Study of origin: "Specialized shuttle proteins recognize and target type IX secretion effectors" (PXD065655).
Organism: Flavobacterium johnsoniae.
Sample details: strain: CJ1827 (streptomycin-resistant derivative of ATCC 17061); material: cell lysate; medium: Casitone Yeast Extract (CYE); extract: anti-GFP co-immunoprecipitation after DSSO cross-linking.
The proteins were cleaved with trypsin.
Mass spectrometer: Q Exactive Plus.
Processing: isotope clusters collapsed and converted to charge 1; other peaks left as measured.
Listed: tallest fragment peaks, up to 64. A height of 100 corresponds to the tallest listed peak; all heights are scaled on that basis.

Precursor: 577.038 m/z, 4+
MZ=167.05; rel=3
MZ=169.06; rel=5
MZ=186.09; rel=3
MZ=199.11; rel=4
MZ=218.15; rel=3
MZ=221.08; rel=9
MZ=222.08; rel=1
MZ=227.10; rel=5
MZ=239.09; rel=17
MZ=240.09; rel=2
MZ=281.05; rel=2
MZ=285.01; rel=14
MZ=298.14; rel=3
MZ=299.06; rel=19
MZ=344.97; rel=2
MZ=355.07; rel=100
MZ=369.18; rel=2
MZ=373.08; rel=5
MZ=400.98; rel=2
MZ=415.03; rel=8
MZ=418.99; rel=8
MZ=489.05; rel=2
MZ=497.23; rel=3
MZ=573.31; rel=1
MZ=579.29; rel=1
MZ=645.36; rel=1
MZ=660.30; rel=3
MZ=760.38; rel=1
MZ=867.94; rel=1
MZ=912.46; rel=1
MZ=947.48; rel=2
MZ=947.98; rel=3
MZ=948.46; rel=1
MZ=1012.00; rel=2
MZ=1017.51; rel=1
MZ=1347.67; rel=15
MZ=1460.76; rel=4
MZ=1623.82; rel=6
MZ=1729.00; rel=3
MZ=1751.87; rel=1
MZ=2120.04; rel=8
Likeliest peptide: ANPEAAQYISDKEKDAELNAK (almost certain)
PTMs: none
Molecular formula: C98H157N27O37
Theoretical neutral mass: 2304.1234 Da
Share of listed intensity explained: 24%
Cleavages seen: 12 of 20
From protein: Periplasmic chaperone PpiD (SAMN05444388_101527, A0A1M6QR55)
Location: 139-159
Taxon: Flavobacterium johnsoniae
Peaks accounted for:
- 218.15: y2
- 645.36: y6
- 760.38: y7
- 1017.51: y9
- 573.31: y10^2
- 1347.67: y12
- 1460.76: y13
- 1623.82: y14
- 1751.87: y15
- 947.48: y17^2
- 1012.00: y18^2
- 2120.04: y19
- 186.09: b2
- 867.94: y15-NH3^2
- 169.06: b2-NH3
- 298.14: internal-PEA
- 369.18: internal-PEAA
- 497.23: internal-PEAAQ
- 660.30: internal-PEAAQY